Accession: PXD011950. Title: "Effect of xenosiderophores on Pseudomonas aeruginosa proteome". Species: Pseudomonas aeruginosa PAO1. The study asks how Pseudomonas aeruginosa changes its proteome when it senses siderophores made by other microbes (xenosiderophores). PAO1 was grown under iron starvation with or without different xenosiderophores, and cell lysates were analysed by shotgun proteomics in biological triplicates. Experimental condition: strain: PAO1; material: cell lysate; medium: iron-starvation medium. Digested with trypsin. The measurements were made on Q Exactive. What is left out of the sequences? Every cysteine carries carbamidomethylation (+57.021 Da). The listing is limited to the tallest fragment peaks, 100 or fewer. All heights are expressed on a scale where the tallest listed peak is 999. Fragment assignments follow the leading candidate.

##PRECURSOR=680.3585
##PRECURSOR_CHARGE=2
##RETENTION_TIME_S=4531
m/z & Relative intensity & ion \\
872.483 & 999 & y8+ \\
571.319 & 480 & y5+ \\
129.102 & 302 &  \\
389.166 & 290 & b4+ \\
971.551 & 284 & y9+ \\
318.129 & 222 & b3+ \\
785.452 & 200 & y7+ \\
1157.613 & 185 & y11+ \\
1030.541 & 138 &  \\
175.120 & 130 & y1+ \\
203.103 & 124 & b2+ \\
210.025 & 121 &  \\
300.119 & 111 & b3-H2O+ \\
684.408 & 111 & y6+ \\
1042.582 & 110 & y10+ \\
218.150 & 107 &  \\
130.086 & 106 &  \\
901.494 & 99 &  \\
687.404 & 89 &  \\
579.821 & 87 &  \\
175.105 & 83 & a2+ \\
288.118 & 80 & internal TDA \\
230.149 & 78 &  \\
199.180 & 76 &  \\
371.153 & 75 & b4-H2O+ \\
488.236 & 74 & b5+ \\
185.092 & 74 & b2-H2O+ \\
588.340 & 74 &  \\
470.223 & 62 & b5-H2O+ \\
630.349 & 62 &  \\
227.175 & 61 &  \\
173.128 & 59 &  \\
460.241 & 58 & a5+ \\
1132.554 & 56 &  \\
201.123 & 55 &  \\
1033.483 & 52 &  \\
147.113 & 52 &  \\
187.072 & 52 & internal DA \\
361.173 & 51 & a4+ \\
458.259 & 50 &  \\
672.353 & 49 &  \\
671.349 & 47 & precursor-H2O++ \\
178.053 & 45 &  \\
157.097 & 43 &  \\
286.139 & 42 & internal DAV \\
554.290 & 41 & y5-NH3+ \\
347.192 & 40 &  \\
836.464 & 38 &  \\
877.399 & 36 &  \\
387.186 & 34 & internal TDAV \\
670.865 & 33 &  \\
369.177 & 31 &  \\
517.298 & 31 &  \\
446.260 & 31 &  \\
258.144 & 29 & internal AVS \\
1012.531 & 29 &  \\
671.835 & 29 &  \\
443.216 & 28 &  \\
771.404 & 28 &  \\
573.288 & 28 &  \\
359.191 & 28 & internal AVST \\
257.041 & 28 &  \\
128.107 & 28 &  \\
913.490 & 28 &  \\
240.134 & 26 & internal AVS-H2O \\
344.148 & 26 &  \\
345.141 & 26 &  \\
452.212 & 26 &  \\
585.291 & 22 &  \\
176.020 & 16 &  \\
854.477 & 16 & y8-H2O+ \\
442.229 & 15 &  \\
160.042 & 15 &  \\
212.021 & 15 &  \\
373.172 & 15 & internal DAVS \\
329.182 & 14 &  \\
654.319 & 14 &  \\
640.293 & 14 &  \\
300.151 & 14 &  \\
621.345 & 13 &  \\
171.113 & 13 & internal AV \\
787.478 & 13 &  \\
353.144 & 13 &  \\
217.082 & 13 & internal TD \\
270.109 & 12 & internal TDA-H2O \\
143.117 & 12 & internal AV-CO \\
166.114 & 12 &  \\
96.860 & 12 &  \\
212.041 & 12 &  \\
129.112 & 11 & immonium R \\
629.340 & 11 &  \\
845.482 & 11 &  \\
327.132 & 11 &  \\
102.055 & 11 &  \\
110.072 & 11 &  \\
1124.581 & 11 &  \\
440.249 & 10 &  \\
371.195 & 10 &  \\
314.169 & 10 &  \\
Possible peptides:
* TTDAVSTIPLADR (near certain)
Chemical formula: C57H98N16O22; Explained intensity: 61%; Bonds covered: 8 of 12; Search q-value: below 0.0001; Source protein: Pyoverdine synthetase D (pvdD, Q9I182); Protein positions: 1093-1105; Residues the ladder does not order: P9-D12
Probably mixed in: VTKEDVVAAVEAK (2+, m/z 679.88): y1+ (147.113) | b2+ (201.123) | y2+ (218.150) | y3+ (347.192) | y4+ (446.260) | b4+ (458.259) | y5+ (517.298) | b5+ (573.288) | b6+ (672.353) | y7+ (687.404) | y9+ (901.494) | y10+ (1030.541)